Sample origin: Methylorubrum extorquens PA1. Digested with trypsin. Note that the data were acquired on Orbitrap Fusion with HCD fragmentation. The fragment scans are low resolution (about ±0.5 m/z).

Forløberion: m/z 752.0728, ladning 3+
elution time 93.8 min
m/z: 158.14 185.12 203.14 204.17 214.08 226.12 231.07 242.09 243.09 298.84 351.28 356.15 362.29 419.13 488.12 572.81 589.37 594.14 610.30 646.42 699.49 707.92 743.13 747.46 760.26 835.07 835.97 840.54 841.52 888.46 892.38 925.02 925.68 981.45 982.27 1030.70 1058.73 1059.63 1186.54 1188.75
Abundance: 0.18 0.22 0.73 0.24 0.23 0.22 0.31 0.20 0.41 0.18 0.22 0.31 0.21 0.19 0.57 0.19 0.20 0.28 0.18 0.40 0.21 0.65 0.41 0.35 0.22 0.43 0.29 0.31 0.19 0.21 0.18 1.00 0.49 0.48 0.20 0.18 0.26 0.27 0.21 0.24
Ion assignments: 203.14 = a2 | 231.07 = b2 | 351.28 = y3 | 488.12 = y4 | 594.14 = y11^2+ | 743.13 = y15^2+ | 835.07 = y17^2+ | 888.46 = y8 | 1058.73 = y10 | 1186.54 = y11
Putative peptide: MVNQIAIAGAVQGLSEAIHFGK [90%]
Chemical formula: C100H164N28O29S
Precursor mass error: +1.2 ppm
Explained intensity: 29%
Order not fixed by the main ion series: M1-V2, N3-I5, A6-I7, A8-V11, G13-L14, S15-I18, F20-K22